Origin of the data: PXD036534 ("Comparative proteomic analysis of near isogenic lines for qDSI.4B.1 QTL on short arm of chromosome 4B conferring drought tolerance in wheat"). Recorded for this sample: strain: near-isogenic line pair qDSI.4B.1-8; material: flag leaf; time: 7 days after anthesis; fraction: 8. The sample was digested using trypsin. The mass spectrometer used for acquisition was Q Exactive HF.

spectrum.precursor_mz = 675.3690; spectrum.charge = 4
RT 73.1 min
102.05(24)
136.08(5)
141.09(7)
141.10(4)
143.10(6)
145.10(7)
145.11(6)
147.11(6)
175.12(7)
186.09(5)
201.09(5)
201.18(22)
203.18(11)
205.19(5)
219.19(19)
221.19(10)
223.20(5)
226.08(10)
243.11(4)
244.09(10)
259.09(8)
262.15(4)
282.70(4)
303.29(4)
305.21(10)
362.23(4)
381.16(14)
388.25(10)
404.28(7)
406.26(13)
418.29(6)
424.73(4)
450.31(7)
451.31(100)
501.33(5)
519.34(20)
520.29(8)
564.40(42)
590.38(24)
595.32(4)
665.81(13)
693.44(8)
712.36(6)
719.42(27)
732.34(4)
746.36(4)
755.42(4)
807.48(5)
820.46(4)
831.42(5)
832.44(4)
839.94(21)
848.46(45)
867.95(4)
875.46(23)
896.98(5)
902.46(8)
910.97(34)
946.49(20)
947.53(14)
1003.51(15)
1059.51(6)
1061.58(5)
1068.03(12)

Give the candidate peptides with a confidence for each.
(itraq8)-TLAEEVNQAFRDAAANELK(itraq8) - very strong, 99%

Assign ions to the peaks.
102.05 = imm. E; 186.09 = internal AN; 201.09 = internal AE; 226.08 = internal NE-H2O; 243.11 = internal NQ; 244.09 = internal NE; 259.09 = internal EE; 282.70 = y2++; 305.21 = tag ion; 406.26 = b1+; 451.31 = y1+; 501.33 = b2-H2O+; 519.34 = b2+; 564.40 = y2+; 590.38 = b3+; 693.44 = y3+; 719.42 = b4+; 755.42 = y11++; 807.48 = y4+; 820.46 = a5+; 831.42 = b12-NH3++; 839.94 = b12++; 848.46 = b5+; 867.95 = y13-NH3++; 875.46 = b13++; 902.46 = b14-NH3++; 910.97 = b14++; 946.49 = b15++; 947.53 = b6+; 1003.51 = b16++; 1059.51 = b17-NH3++; 1061.58 = b7+; 1068.03 = b17++